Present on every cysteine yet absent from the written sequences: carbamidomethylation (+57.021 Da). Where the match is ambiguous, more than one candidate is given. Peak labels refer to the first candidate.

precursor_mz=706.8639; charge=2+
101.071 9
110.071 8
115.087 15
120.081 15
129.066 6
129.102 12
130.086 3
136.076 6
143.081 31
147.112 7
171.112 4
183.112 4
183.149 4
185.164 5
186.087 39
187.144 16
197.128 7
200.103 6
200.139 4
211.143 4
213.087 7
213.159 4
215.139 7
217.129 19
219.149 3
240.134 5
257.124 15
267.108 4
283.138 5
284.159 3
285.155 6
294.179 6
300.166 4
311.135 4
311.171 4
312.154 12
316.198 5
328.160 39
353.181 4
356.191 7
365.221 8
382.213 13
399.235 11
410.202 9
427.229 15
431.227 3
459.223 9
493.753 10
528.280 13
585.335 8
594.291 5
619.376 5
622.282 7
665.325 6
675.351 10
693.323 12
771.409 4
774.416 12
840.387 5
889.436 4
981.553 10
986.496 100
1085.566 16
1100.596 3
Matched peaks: 147.112 is y1; 294.179 is y2; 365.221 is y3; 528.280 is y4; 675.351 is y5; 774.416 is y6; 889.436 is y7; 986.496 is y8; 493.753 is y8^2; 1085.566 is y9; 143.081 is b2; 200.103 is b3; 328.160 is b4; 427.229 is b5; 129.102 is y1-H2O; 130.086 is y1-NH3; 311.135 is b4-NH3; 410.202 is b5-NH3; 622.282 is b7-NH3; 115.087 is a2; 300.166 is a4; 399.235 is a5; 129.066 is AG internal; 186.087 is GQ internal; 197.128 is VP internal; 213.087 is PD internal; 257.124 is AGQ internal; 285.155 is GQV internal; 312.154 is VPD internal; 356.191 is AGQV internal; 459.223 is PDVF internal; 693.323 is PDVFYA internal; 101.071 is imm(Q); 120.081 is imm(F); 136.076 is imm(Y)
Likeliest peptide: AAGQVPDVFYAFK
Probability: 99%
Alternatives: none
Elemental formula: C68H97N15O18; Theoretical neutral mass: 1411.7136 Da; Backbone bonds with an ion: 11 of 12; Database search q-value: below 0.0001; Protein: alanine transaminase (A0A7M7GC84); Location: 489-501; Species: Nasonia vitripennis; Precursor neutral mass: 1411.713 Da; Stretches of unproven order: none

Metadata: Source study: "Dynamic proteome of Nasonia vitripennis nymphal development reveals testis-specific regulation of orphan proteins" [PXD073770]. Organism of origin: Nasonia vitripennis. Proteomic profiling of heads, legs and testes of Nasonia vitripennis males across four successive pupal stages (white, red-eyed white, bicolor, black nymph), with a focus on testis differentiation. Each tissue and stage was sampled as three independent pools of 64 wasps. Protease used: trypsin. For these measurements the instrument was Q Exactive HF.